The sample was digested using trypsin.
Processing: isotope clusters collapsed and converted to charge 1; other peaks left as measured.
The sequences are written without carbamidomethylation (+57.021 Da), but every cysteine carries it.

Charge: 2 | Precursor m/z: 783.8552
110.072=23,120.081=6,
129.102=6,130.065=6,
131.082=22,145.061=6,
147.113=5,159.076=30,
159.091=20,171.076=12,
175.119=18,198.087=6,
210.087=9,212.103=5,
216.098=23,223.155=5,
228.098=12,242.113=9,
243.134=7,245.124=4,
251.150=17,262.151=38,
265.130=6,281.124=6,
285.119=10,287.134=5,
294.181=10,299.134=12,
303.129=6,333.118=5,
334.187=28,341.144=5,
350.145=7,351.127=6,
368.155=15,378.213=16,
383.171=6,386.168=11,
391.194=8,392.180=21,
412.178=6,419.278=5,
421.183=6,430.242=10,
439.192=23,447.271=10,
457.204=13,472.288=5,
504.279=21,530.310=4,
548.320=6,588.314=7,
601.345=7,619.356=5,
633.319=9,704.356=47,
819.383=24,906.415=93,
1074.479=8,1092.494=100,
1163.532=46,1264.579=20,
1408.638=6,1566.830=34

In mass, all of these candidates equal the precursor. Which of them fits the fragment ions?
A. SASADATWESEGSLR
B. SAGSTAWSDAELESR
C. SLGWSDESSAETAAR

B (SAGSTAWSDAELESR).

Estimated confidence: high
Fragment assignments: 175.119 -> y1, 262.151 -> y2, 391.194 -> y3, 504.279 -> y4, 633.319 -> y5, 704.356 -> y6, 819.383 -> y7, 906.415 -> y8, 1092.494 -> y9, 1163.532 -> y10, 1264.579 -> y11, 1408.638 -> y13, 159.076 -> b2, 216.098 -> b3, 303.129 -> b4, 245.124 -> y2-NH3, 1074.479 -> y9-H2O, 198.087 -> b3-H2O, 285.119 -> b4-H2O, 386.168 -> b5-H2O, 457.204 -> b6-H2O, 131.082 -> a2, 145.061 -> int GS, 243.134 -> int EL, 159.091 -> imm W